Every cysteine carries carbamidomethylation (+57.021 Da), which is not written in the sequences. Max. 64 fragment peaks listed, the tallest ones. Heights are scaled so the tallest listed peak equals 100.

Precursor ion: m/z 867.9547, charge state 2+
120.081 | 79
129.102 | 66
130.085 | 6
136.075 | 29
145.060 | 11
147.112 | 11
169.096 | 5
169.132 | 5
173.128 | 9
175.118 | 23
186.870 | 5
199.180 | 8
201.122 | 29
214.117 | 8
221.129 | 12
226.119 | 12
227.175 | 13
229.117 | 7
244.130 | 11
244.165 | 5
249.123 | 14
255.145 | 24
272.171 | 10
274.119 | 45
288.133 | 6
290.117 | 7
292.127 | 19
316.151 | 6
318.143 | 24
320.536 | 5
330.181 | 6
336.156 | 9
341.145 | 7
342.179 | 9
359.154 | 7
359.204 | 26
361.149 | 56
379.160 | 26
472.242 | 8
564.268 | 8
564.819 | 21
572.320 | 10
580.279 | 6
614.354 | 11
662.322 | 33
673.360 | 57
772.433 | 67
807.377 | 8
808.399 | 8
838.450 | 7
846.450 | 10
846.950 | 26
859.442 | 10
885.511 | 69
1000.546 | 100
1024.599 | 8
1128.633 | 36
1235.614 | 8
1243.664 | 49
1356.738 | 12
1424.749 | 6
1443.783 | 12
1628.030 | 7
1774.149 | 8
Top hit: [+43.0058]-TFSLDKDIVTNVSPR, high
Modifications: carbamylation on the N-terminus | Chemical formula: C75H123N21O26 | Monoisotopic mass: 1733.8948 Da | Bonds covered: 13 of 14 | Species: Homo sapiens | Measured neutral mass: 1733.895 Da
Marked peaks: 120.081 [imm(F)]; 145.060 [b(1)]; 173.128 [internal SL-CO]; 175.118 [y(1)]; 201.122 [internal SL]; 214.117 [internal NV]; 229.117 [internal LD]; 244.130 [internal DK]; 255.145 [y(2)-NH3]; 272.171 [y(2)]; 274.119 [b(2)-H2O]; 292.127 [b(2)]; 316.151 [internal SLD]; 342.179 [y(3)-NH3]; 359.154 [internal DKD]; 359.204 [y(3)]; 361.149 [b(3)-H2O]; 379.160 [b(3)]; 472.242 [internal LDKD]; 564.819 [y(10)²⁺]; 572.320 [y(5)]; 673.360 [y(6)]; 772.433 [y(7)]; 859.442 [precursor-NH3²⁺]; 885.511 [y(8)]; 1000.546 [y(9)]; 1128.633 [y(10)]; 1243.664 [y(11)]; 1356.738 [y(12)]; 1443.783 [y(13)]

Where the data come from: Sample: Homo sapiens. Experimental condition: material: lung tissue; clinical group: lung squamous cell carcinoma tumor; method: label-free LC-MS/MS, Q Exactive, basic reversed-phase fractionation; fraction: bRPLC fraction 12. Enzyme used for proteolysis: trypsin. The data were collected using HCD fragmentation.